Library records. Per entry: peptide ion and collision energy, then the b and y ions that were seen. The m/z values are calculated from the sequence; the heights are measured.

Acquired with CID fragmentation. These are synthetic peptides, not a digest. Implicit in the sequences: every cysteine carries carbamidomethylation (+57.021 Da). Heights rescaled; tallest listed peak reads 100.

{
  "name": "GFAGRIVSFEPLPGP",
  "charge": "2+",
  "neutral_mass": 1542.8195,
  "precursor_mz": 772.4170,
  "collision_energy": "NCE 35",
  "peaks": [[270.145, 39, "y3"], [276.134, 1, "b3"], [333.156, 1, "b4"], [383.229, 2, "y4"], [468.259, 1, "b9++"], [480.282, 18, "y5"], [489.257, 1, "b5"], [532.780, 1, "b10++"], [581.306, 1, "b11++"], [602.341, 3, "b6"], [606.343, 1, "y11++"], [609.324, 25, "y6"], [634.854, 1, "y12++"], [637.848, 3, "b12++"], [670.372, 1, "y13++"], [686.375, 6, "b13++"], [701.409, 26, "b7"], [714.885, 17, "b14++"], [756.393, 4, "y7"], [788.441, 4, "b8"], [843.425, 15, "y8"], [935.510, 41, "b9"], [942.493, 3, "y9"], [1055.577, 1, "y10"], [1064.552, 39, "b10"], [1161.605, 1, "b11"], [1211.678, 1, "y11"], [1268.700, 1, "y12"], [1274.689, 100, "b12"], [1339.737, 1, "y13"], [1371.742, 1, "b13"], [1428.763, 1, "b14"]]
}

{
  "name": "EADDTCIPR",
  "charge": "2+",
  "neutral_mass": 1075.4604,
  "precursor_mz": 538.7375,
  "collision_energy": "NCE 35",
  "peaks": [[175.119, 5, "y1"], [201.087, 2, "b2"], [272.172, 100, "y2"], [273.147, 6, "y4++"], [316.114, 1, "b3"], [323.671, 1, "y5++"], [381.184, 1, "y6++"], [385.256, 14, "y3"], [431.141, 1, "b4"], [438.698, 4, "y7++"], [474.216, 1, "y8++"], [532.189, 1, "b5"], [545.286, 9, "y4"], [646.334, 9, "y5"], [692.219, 1, "b6"], [761.361, 3, "y6"], [805.303, 10, "b7"], [876.388, 7, "y7"], [902.356, 1, "b8"], [947.425, 1, "y8"]]
}

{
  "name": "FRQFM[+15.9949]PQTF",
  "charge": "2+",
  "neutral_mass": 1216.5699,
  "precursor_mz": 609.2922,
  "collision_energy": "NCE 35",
  "peaks": [[267.134, 8, "y2"], [290.156, 1, "b4++"], [304.177, 2, "b2"], [363.673, 1, "b5++"], [395.193, 1, "y3"], [412.200, 1, "b6++"], [432.235, 1, "b3"], [476.229, 6, "b7++"], [492.245, 71, "y4"], [526.753, 47, "b8++"], [535.758, 2, "y8++"], [579.304, 7, "b4"], [639.281, 5, "y5"], [726.339, 100, "b5"], [786.349, 1, "y6"], [823.392, 1, "b6"], [914.408, 2, "y7"], [951.451, 17, "b7"], [1052.498, 2, "b8"], [1070.509, 1, "y8"]]
}

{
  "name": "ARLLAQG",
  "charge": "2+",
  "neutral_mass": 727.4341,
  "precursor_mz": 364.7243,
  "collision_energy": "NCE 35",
  "peaks": [[204.098, 5, "y2"], [228.146, 1, "b2"], [263.179, 1, "b5++"], [275.135, 6, "y3"], [327.208, 100, "b6++"], [329.206, 1, "y6++"], [341.230, 1, "b3"], [388.219, 1, "y4"], [454.314, 11, "b4"], [501.303, 1, "y5"], [525.351, 14, "b5"], [653.409, 1, "b6"], [657.404, 1, "y6"]]
}

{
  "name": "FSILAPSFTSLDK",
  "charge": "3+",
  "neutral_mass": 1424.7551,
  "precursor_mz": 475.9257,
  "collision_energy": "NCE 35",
  "peaks": [[147.113, 5, "y1"], [188.116, 1, "y3++"], [235.108, 77, "b2"], [262.140, 13, "y2"], [282.155, 4, "y5++"], [348.192, 22, "b3"], [355.690, 4, "y6++"], [375.224, 8, "y3"], [399.206, 6, "y7++"], [447.732, 100, "y8++"], [461.276, 100, "b4"], [462.256, 37, "y4"], [483.251, 7, "y9++"], [532.313, 44, "b5"], [539.793, 8, "y10++"], [563.304, 14, "y5"], [596.335, 17, "y11++"], [629.366, 7, "b6"], [639.851, 2, "y12++"], [710.372, 5, "y6"], [716.398, 5, "b7"], [797.404, 5, "y7"], [863.466, 1, "b8"], [894.457, 2, "y8"], [964.514, 1, "b9"], [965.494, 1, "y9"], [1051.546, 1, "b10"]]
}

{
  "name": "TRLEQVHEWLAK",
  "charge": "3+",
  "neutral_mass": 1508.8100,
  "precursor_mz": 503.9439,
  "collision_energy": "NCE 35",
  "peaks": [[147.113, 5, "y1"], [166.121, 1, "y3++"], [186.124, 1, "b3++"], [218.150, 5, "y2"], [250.645, 1, "b4++"], [258.156, 5, "b2"], [259.160, 2, "y4++"], [314.674, 3, "b5++"], [323.682, 1, "y5++"], [331.234, 3, "y3"], [364.208, 1, "b6++"], [371.240, 6, "b3"], [392.211, 37, "y6++"], [432.738, 33, "b7++"], [441.745, 4, "y7++"], [497.259, 52, "b8++"], [500.283, 2, "b4"], [517.313, 16, "y4"], [570.296, 1, "y9++"], [590.299, 64, "b9++"], [626.838, 8, "y10++"], [628.341, 26, "b5"], [646.356, 83, "y5"], [646.841, 83, "b10++"], [682.359, 100, "b11++"], [727.410, 37, "b6"], [783.415, 24, "y6"], [864.469, 4, "b7"], [882.483, 3, "y7"], [993.511, 4, "b8"], [1010.542, 1, "y8"], [1139.584, 1, "y9"], [1179.591, 1, "b9"]]
}

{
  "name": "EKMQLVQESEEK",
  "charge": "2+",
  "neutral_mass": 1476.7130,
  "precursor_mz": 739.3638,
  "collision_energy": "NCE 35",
  "peaks": [[258.145, 15, "b2"], [276.155, 13, "y2"], [365.202, 1, "b6++"], [375.169, 1, "y6++"], [389.185, 15, "b3"], [405.198, 4, "y3"], [424.703, 1, "y7++"], [429.231, 1, "b7++"], [481.245, 3, "y8++"], [492.230, 33, "y4"], [517.244, 5, "b4"], [537.268, 1, "b9++"], [545.275, 1, "y9++"], [610.795, 5, "y10++"], [621.273, 31, "y5"], [630.328, 11, "b5"], [666.311, 4, "b11++"], [674.842, 35, "y11++"], [729.396, 11, "b6"], [749.331, 54, "y6"], [848.400, 100, "y7"], [857.455, 8, "b7"], [961.484, 76, "y8"], [986.498, 15, "b8"], [1073.530, 10, "b9"], [1089.542, 52, "y9"], [1202.572, 25, "b10"], [1220.583, 91, "y10"], [1331.615, 15, "b11"], [1348.678, 1, "y11"]]
}

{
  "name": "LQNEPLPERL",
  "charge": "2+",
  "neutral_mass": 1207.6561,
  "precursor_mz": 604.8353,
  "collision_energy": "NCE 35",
  "peaks": [[242.150, 19, "b2"], [288.203, 6, "y2"], [314.195, 1, "y5++"], [356.193, 6, "b3"], [362.721, 2, "y6++"], [417.246, 2, "y3"], [427.243, 1, "y7++"], [484.264, 2, "y8++"], [485.235, 42, "b4"], [514.298, 74, "y4"], [539.288, 41, "b9++"], [548.293, 12, "y9++"], [582.288, 6, "b5"], [627.382, 3, "y5"], [695.372, 34, "b6"], [724.435, 100, "y6"], [853.478, 11, "y7"], [921.468, 5, "b8"], [967.521, 48, "y8"], [1077.569, 1, "b9"], [1095.579, 1, "y9"]]
}

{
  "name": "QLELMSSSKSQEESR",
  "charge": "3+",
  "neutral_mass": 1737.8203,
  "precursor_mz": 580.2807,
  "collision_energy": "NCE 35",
  "peaks": [[175.119, 5, "y1"], [196.100, 5, "y3++"], [242.150, 6, "b2"], [262.151, 9, "y2"], [368.167, 12, "y6++"], [371.193, 6, "b3"], [391.194, 10, "y3"], [432.215, 8, "y7++"], [475.731, 20, "y8++"], [484.277, 6, "b4"], [502.758, 15, "b9++"], [519.247, 22, "y9++"], [520.236, 31, "y4"], [546.274, 14, "b10++"], [562.763, 100, "y10++"], [610.303, 4, "b11++"], [615.317, 5, "b5"], [628.283, 78, "y11++"], [648.295, 9, "y5"], [674.824, 7, "b12++"], [684.825, 32, "y12++"], [702.349, 3, "b6"], [735.327, 21, "y6"], [739.346, 12, "b13++"], [749.346, 66, "y13++"], [789.381, 4, "b7"], [805.888, 14, "y14++"], [863.422, 4, "y7"], [876.413, 4, "b8"], [950.454, 2, "y8"], [1004.508, 2, "b9"], [1037.486, 1, "y9"], [1091.540, 1, "b10"], [1255.558, 1, "y11"]]
}

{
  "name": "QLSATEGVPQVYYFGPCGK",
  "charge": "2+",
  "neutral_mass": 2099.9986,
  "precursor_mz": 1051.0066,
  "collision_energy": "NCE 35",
  "peaks": [[329.182, 1, "b3"], [364.165, 1, "y3"], [400.219, 1, "b4"], [461.218, 1, "y4"], [501.267, 2, "b5"], [518.239, 5, "y5"], [630.309, 3, "b6"], [658.311, 2, "y11++"], [665.308, 7, "y6"], [687.331, 2, "b7"], [736.356, 1, "y13++"], [786.399, 17, "b8"], [800.877, 1, "y14++"], [828.371, 9, "y7"], [851.401, 1, "y15++"], [883.452, 1, "b9"], [930.435, 7, "y17++"], [986.977, 8, "y18++"], [991.434, 10, "y8"], [1011.511, 6, "b10"], [1090.503, 3, "y9"], [1110.579, 4, "b11"], [1218.561, 2, "y10"], [1273.642, 4, "b12"], [1315.614, 100, "y11"], [1414.682, 4, "y12"], [1436.706, 10, "b13"], [1471.704, 9, "y13"], [1583.774, 2, "b14"], [1600.746, 3, "y14"], [1640.796, 1, "b15"], [1701.794, 2, "y15"], [1737.848, 1, "b16"], [1772.831, 1, "y16"], [1859.863, 1, "y17"], [1897.879, 1, "b17"], [1954.900, 1, "b18"]]
}

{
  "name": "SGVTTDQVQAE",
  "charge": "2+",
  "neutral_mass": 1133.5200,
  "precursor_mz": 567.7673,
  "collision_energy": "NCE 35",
  "peaks": [[219.098, 18, "y2"], [244.129, 4, "b3"], [345.177, 7, "b4"], [347.156, 16, "y3"], [446.225, 23, "y4"], [561.251, 2, "b6"], [574.283, 3, "y5"], [689.310, 29, "y6"], [788.378, 36, "b8"], [790.358, 11, "y7"], [891.405, 9, "y8"], [916.437, 45, "b9"], [987.474, 100, "b10"], [990.474, 1, "y9"], [1047.495, 1, "y10"]]
}

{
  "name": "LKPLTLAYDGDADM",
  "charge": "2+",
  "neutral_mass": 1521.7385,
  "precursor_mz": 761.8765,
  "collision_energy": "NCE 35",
  "peaks": [[242.186, 10, "b2"], [265.085, 4, "y2"], [336.122, 3, "y3"], [339.239, 1, "b3"], [369.250, 1, "b7++"], [451.149, 3, "y4"], [452.323, 4, "b4"], [508.171, 5, "y5"], [508.295, 5, "b9++"], [553.371, 9, "b5"], [594.319, 5, "b11++"], [623.198, 16, "y6"], [629.838, 6, "b12++"], [666.455, 21, "b6"], [687.351, 95, "b13++"], [737.492, 28, "b7"], [786.261, 23, "y7"], [857.298, 27, "y8"], [900.555, 29, "b8"], [970.382, 16, "y9"], [1015.582, 23, "b9"], [1071.430, 15, "y10"], [1072.604, 7, "b10"], [1184.514, 1, "y11"], [1187.631, 16, "b11"], [1258.668, 23, "b12"], [1281.567, 100, "y12"], [1373.695, 8, "b13"], [1409.662, 1, "y13"]]
}

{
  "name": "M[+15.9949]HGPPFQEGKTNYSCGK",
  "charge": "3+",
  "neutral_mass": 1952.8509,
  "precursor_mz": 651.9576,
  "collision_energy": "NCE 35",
  "peaks": [[204.134, 1, "y2"], [220.092, 1, "b4++"], [226.102, 1, "y4++"], [285.102, 9, "b2"], [342.123, 7, "b3"], [342.152, 7, "b6++"], [364.165, 2, "y3"], [406.181, 2, "b7++"], [415.179, 1, "y7++"], [439.176, 1, "b4"], [451.197, 3, "y4"], [470.703, 1, "b8++"], [479.227, 3, "y8++"], [499.213, 1, "b9++"], [507.737, 8, "y9++"], [536.229, 1, "b5"], [563.261, 4, "b10++"], [572.259, 2, "y10++"], [613.785, 7, "b11++"], [614.260, 6, "y5"], [636.288, 5, "y11++"], [670.806, 1, "b12++"], [683.297, 3, "b6"], [709.822, 2, "y12++"], [728.303, 5, "y6"], [752.338, 2, "b13++"], [795.854, 2, "b14++"], [806.875, 48, "y14++"], [811.356, 4, "b7"], [829.351, 10, "y7"], [835.386, 100, "y15++"], [875.869, 2, "b15++"], [903.915, 8, "y16++"], [904.380, 8, "b16++"], [940.398, 5, "b8"], [957.446, 1, "y8"], [997.420, 3, "b9"], [1014.467, 3, "y9"], [1125.515, 1, "b10"], [1143.510, 2, "y10"], [1271.568, 1, "y11"], [1418.637, 1, "y12"], [1515.690, 1, "y13"]]
}